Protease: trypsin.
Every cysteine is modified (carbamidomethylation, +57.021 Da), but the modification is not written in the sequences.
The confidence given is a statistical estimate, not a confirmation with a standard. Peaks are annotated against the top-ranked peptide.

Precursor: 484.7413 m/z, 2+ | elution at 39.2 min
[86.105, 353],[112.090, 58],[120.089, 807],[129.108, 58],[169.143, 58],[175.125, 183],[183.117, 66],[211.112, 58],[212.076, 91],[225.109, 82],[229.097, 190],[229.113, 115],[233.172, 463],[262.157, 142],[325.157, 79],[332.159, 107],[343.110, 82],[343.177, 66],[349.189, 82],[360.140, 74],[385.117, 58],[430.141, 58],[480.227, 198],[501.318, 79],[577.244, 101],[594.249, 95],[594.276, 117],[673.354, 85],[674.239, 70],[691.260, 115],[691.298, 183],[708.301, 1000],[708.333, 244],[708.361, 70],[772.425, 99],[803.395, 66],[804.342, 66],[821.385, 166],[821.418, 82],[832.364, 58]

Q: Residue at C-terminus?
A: That is arginine (R).

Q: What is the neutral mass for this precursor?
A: Computed: 967.468 Da. Method: (m/z − 1.00728) × 2.

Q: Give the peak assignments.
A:
mz,ion
262.157,y2 +SR
349.189,y3 +S
480.227,y4 +M
594.276,y5 +N
708.301,y6 +N
821.385,y7 +L
332.159,y3-NH3
577.244,y5-NH3
691.298,y6-NH3
803.395,y7-H2O

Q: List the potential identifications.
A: FLNNMSSR
Confidence in the match: 99%

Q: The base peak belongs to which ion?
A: The peak at m/z 708.301 is assigned to y6, which represents the last 6 residues (NNMSSR), charge 1+.

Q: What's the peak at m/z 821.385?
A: It is y7 at m/z 821.385: the last 7 residues (LNNMSSR), charge 1+.

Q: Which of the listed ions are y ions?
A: y2, y3, y4, y5, y6 and y7.